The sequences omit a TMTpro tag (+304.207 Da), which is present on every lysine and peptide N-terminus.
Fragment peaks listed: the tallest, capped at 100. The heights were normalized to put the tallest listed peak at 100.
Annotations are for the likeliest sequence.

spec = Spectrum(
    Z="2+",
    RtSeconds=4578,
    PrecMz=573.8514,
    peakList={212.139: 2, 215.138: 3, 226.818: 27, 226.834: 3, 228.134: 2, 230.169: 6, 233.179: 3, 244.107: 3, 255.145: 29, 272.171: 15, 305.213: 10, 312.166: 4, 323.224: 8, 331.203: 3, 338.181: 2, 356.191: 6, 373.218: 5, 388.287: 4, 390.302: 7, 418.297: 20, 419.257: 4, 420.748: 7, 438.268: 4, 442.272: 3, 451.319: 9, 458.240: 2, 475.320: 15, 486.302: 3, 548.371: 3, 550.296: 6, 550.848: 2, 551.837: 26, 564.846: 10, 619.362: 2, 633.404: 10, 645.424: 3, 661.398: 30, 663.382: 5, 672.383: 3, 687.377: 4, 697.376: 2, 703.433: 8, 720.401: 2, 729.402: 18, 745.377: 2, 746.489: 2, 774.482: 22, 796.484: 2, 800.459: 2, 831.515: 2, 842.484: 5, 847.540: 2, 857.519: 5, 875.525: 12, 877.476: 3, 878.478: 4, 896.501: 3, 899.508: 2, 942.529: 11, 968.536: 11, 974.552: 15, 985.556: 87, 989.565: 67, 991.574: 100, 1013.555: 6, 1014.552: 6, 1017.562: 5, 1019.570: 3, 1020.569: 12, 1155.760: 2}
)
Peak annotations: [(661.398, "b3"), (255.145, "y2-NH3"), (774.482, "b4"), (418.297, "b1"), (729.402, "y6"), (272.171, "y2"), (475.320, "b2"), (875.525, "b5"), (305.213, "whole tag"), (564.846, "precursor-H2O++"), (633.404, "a3"), (390.302, "a1"), (356.191, "y3-NH3"), (373.218, "y3"), (857.519, "b5-H2O"), (486.302, "y4"), (672.383, "y5"), (458.240, "internal GWLT"), (746.489, "a4"), (847.540, "a5")]
Candidate sequences:
* LGWLTPR - 99%
Matched intensity: 31%
Cleavages seen: 5 of 6
Order not shown by the fragments: P6-R7

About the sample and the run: Digestion of the proteins employed trypsin. The experiment used Orbitrap Fusion Lumos as its mass spectrometer.